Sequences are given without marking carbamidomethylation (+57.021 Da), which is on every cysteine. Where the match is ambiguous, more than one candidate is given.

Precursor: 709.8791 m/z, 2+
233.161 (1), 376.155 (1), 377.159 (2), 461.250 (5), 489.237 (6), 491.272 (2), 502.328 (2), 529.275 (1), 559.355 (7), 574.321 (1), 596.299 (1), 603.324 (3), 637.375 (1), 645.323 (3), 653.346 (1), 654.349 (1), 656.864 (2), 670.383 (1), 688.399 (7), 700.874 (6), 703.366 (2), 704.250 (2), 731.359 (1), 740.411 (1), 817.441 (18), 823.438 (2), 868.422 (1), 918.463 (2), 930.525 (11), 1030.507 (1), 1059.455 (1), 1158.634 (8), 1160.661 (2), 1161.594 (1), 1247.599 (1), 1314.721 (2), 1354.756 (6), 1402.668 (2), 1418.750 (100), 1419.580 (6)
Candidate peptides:
#1 LM(ox)DLLEEGLK(hib)R - fairly confident, 90%
Chemical formula: C61H107N15O21S
Calculated mass: 1417.7487 Da
Mass error: -3.5 ppm
Share of listed intensity explained: 76%
Bond coverage: 9 of 10
Organism: Mus musculus
Neutral mass: 1417.744 Da
Peak labels:
233.161 1 n/a
376.155 1 b3
377.159 2 n/a
461.250 5 n/a
489.237 6 b4
491.272 2 n/a
502.328 2 y3
529.275 1 n/a
559.355 7 y4
574.321 1 n/a
596.299 1 n/a
603.324 3 n/a
637.375 1 n/a
645.323 3 n/a
653.346 1 y10²⁺
654.349 1 n/a
656.864 2 n/a
670.383 1 y5-H2O
688.399 7 y5
700.874 6 precursor-H2O²⁺
703.366 2 a6
704.250 2 n/a
731.359 1 b6
740.411 1 n/a
817.441 18 y6
823.438 2 n/a
868.422 1 n/a
918.463 2 n/a
930.525 11 y7
1030.507 1 b9
1059.455 1 n/a
1158.634 8 y9
1160.661 2 n/a
1161.594 1 n/a
1247.599 1 n/a
1314.721 2 n/a
1354.756 6 n/a
1402.668 2 n/a
1418.750 100 precursor
1419.580 6 n/a

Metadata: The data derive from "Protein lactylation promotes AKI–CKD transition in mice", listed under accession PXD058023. The origin of the sample is Mus musculus. Sample details: material: kidney. Enzyme: trypsin. MS instrument: timsTOF Pro. The peak lists were processed by MaxQuant, which moves fragments of known charge to their 1+ m/z.